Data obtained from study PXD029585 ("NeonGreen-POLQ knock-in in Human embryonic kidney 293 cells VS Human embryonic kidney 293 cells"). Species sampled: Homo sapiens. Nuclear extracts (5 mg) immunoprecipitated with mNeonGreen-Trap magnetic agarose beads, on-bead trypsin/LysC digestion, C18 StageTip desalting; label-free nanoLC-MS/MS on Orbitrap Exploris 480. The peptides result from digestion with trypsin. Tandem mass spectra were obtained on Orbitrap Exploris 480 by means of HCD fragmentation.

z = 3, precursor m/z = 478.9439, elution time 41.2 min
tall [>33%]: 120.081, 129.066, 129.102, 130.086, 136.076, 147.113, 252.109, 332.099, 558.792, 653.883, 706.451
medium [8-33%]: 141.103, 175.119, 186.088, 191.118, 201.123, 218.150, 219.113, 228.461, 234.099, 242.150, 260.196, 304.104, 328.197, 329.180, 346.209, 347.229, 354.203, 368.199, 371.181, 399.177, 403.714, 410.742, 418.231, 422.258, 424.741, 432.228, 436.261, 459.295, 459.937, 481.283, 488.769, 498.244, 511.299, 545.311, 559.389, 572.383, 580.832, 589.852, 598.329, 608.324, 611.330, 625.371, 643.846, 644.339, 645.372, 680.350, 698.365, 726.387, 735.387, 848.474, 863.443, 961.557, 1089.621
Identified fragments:
m/z 147.113: y_1+
m/z 218.150: y_2+
m/z 346.209: y_3+
m/z 459.295: y_4+
m/z 572.383: y_5+
m/z 589.852: y_10++
m/z 625.371: y_11++
m/z 653.883: y_12++
m/z 436.261: y_12+++
m/z 459.937: y_13+++
m/z 129.066: b_2+
m/z 186.088: b_3+
m/z 726.387: b_8+
m/z 863.443: b_9+
m/z 432.228: b_9++
m/z 488.769: b_10++
m/z 1089.621: b_11+
m/z 545.311: b_11++
m/z 129.102: y_1-H2O+
m/z 130.086: y_1-NH3+
m/z 201.123: y_2-NH3+
m/z 328.197: y_3-H2O+
m/z 329.180: y_3-NH3+
m/z 410.742: y_7-H2O++
m/z 645.372: y_12-NH3++
First choice: GAGAARLEHLLQAK [0.99]
Elemental formula: C62H107N21O18
Mass error: -0.3 ppm
Explained intensity: 44%
Cleavages seen: 10 of 13
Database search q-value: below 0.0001
Protein match: Centrosomal protein of 131 kDa (CEP131, Q9UPN4)
Residues: 287-300
Precursor neutral mass: 1433.810 Da
Order taken from the database: A5-E8